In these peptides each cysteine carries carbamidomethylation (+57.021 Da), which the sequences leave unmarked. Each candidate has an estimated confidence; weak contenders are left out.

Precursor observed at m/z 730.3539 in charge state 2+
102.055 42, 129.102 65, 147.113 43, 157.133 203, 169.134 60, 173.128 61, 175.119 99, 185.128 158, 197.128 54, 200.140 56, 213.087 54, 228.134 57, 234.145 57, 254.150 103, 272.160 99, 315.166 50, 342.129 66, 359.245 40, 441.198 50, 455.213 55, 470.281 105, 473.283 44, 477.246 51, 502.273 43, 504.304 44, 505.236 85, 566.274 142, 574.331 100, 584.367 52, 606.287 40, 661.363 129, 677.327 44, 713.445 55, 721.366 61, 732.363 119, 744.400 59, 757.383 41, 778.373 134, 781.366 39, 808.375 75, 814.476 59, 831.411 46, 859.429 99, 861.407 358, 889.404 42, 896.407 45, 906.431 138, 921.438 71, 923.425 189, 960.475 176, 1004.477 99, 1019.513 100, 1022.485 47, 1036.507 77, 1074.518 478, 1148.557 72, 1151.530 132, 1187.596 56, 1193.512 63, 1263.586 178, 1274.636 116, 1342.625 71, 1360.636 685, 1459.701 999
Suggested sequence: VPDQ[Deamidated]LQTAEGWSK
Certainty: 0.99
Molecular formula: C64H98N16O23 | Calculated mass: 1458.6991 Da | Mass error: -4.0 ppm | Explained intensity: 44% | Cleavages seen: 11 of 12 | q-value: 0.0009 | Measured neutral mass: 1458.693 Da | Order not shown by the fragments: G10-W11
Peak assignments: 102.06 is imm E | 129.10 is y1-H2O | 147.11 is y1 | 169.13 is a2 | 197.13 is b2 | 234.15 is y2 | 342.13 is internal-PDQ[Deamidated] | 441.20 is b4 | 455.21 is internal-PDQ[Deamidated]L | 477.25 is y4 | 566.27 is y10-NH3^2 | 606.29 is y5 | 677.33 is y6 | 778.37 is y7 | 889.40 is y8-NH3 | 906.43 is y8 | 1019.51 is y9 | 1022.49 is b10-H2O | 1148.56 is y10 | 1263.59 is y11 | 1342.63 is y12-H2O | 1360.64 is y12 | 1459.70 is precursor

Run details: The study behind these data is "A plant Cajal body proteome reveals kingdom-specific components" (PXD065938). The sample under study is from Nicotiana benthamiana. The sample: material: leaf nuclear fractions and isolated Cajal bodies; extract: fluorescence-activated sorted nuclei and particles, crosslink reversed; method: label-free, Orbitrap Exploris 480, top20 HCD; pooled peak list. The protein sample was treated with trypsin for digestion. Charge deconvolution was applied to those fragments whose charge was readable.